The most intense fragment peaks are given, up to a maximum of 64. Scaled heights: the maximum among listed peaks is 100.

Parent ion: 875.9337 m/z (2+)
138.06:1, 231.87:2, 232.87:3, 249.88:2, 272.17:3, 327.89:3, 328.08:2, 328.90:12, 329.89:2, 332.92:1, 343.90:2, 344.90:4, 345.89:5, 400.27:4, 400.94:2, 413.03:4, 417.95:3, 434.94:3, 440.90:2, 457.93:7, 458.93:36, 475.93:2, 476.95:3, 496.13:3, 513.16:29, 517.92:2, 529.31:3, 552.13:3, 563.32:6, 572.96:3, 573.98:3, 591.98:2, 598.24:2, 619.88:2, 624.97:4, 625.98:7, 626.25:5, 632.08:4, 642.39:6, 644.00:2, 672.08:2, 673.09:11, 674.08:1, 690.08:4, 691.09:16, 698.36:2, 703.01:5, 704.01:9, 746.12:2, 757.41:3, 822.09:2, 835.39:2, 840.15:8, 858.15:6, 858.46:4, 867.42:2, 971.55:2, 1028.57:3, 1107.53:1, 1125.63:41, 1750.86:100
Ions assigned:
y2: 272.17
y3: 400.27
y4: 529.31
y5: 642.39
y6: 757.41
y7: 858.46
y8: 971.55
y9: 1028.57
y10: 1125.63
y10++: 563.32
b5: 513.16
b6: 626.25
b5-NH3: 496.13
a6: 598.24
precursor-NH3++: 867.42
precursor: 1750.86
Match: (-17.03)-QGDNDLPGLTDIEKPR (confidence 0.99)
Mods: cyclisation to pyroglutamate on the N-terminus | Calculated mass: 1749.8533 Da | Explained intensity: 52% | Backbone bonds with an ion: 10 of 15 | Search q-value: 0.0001 | Precursor neutral mass: 1749.853 Da

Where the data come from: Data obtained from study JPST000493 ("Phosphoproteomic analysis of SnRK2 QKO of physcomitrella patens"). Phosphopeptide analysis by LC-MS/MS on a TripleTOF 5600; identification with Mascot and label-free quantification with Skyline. Experimental condition: organism: Physcomitrella patens. Proteins were digested with trypsin. Recorded on TripleTOF 5600.